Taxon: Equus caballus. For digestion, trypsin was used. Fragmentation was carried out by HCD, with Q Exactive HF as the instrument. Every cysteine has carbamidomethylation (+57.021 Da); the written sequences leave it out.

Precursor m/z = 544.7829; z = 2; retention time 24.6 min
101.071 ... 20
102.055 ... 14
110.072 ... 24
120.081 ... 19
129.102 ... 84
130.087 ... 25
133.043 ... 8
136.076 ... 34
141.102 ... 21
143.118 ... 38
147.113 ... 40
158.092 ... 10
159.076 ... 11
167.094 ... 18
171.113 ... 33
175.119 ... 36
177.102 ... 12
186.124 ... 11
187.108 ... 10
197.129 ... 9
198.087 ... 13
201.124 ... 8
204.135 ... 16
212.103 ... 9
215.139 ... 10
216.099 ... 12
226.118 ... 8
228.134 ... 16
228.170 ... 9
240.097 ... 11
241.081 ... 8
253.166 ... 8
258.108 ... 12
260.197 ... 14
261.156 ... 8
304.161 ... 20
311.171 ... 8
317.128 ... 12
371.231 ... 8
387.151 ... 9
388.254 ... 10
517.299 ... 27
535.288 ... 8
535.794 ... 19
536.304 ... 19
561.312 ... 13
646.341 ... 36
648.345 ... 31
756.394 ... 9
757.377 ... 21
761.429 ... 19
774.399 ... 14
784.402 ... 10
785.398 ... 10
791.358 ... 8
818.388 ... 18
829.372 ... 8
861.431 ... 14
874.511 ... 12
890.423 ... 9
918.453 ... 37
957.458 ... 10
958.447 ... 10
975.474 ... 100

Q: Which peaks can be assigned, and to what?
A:
| m/z | ion |
|---|---|
| 147.11 | y1 +K |
| 260.20 | y2 +I |
| 388.25 | y3 +Q |
| 517.30 | y4 +E |
| 646.34 | y5 +E |
| 774.40 | y6 +Q |
| 861.43 | y7 +S |
| 918.45 | y8 +G |
| 975.47 | y9 +G |
| 171.11 | b2 +LG |
| 228.13 | b3 +G |
| 829.37 | b8 |
| 129.10 | y1-H2O |
| 130.09 | y1-NH3 |
| 371.23 | y3-NH3 |
| 756.39 | y6-H2O |
| 757.38 | y6-NH3 |
| 957.46 | y9-H2O |
| 958.45 | y9-NH3 |
| 143.12 | a2 |
| 198.09 | internal SQ-H2O |
| 216.10 | internal SQ |
| 240.10 | internal QE-H2O |
| 258.11 | internal QE |
| 387.15 | internal QEE |
| 101.07 | Imm-Q |
| 102.06 | Imm-E |

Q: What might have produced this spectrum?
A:
1) LGGSQEEQIK (prob. 0.99)

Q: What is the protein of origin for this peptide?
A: Transaldolase (TALDO1, A0A5F5PF23), residues 72 to 81.

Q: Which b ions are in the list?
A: b2, b3 and b8.

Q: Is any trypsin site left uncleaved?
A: It has none.